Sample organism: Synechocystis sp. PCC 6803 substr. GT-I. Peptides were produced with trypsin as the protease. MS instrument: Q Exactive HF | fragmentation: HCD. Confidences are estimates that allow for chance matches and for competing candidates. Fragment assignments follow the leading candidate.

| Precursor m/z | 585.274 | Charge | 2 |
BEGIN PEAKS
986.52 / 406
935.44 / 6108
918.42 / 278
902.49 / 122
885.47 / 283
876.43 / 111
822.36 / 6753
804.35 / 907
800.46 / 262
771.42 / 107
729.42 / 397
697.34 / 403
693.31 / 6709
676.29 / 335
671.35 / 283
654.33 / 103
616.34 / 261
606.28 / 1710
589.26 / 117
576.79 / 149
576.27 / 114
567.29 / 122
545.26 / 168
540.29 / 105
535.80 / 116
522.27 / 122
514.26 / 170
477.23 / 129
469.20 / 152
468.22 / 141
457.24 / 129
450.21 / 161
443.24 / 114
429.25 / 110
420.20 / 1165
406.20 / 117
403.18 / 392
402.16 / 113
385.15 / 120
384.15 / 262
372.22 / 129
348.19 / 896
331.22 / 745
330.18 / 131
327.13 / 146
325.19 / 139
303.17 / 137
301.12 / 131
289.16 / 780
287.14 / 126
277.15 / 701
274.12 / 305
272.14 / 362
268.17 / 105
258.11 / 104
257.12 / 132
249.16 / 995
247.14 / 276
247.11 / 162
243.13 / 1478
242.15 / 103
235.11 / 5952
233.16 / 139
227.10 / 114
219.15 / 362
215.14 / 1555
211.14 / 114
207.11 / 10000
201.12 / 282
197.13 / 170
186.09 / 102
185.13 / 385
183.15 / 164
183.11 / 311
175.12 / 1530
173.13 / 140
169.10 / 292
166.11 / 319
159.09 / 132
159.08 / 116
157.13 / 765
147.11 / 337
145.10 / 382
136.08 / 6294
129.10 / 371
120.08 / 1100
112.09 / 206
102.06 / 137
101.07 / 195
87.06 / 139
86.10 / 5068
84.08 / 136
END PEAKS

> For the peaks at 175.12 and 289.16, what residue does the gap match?
Observed difference: 114.04. Matching residue: asparagine (N). Residue mass: 114.04.

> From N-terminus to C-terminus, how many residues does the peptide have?
It has 9 residues.

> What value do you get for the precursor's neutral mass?
The calculation (m/z − 1.00728) × 2 returns 1168.533 Da.

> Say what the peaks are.
175.12 = y1 | 289.16 = y2 | 420.20 = y3 | 606.28 = y4 | 693.31 = y5 | 822.36 = y6 | 935.44 = y7 | 468.22 = y7 2+ | 235.11 = b2 | 348.19 = b3 | 477.23 = b4 | 272.14 = y2-NH3 | 403.18 = y3-NH3 | 589.26 = y4-NH3 | 676.29 = y5-NH3 | 804.35 = y6-H2O | 918.42 = y7-NH3 | 330.18 = b3-H2O | 207.11 = a2 | 576.27 = parent-H2O 2+ | 215.14 = LE-CO internal | 243.13 = LE internal | 249.16 = YL-CO internal | 274.12 = SW internal | 277.15 = YL internal | 406.20 = YLE internal | 86.10 = imm(L/I) | 87.06 = imm(N) | 102.06 = imm(E) | 112.09 = imm(R-NH3) | 136.08 = imm(Y) | 159.09 = imm(W)

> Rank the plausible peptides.
  AYLESWMNR (0.99)

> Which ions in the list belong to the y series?
y1, y2, y3, y4, y5, y6 and y7.

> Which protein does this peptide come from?
Slr1302 protein (slr1302, P72840), residues 384 to 392.

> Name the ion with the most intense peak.
The peak at m/z 207.11 comes from a2, that is, the first 2 residues (AY), charge 1+, minus CO.